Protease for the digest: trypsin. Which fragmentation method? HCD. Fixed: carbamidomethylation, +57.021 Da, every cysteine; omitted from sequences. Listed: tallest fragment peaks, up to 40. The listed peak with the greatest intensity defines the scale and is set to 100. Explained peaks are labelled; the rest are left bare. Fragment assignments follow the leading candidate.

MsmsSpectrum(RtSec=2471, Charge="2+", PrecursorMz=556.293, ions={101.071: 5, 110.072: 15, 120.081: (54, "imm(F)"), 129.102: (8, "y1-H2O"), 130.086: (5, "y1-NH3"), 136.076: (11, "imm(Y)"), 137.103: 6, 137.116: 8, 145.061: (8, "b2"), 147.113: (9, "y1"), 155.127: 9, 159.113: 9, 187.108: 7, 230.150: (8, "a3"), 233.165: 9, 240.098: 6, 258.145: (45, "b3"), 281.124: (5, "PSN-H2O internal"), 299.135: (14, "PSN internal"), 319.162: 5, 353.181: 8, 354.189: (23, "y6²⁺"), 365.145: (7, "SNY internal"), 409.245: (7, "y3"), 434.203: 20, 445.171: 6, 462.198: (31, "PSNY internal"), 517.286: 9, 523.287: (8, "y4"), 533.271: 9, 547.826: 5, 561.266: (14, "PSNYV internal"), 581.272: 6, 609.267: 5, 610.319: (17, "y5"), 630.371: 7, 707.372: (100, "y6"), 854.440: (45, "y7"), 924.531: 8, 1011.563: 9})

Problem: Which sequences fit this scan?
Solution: SGIFPSNYVK
ID confidence: almost certain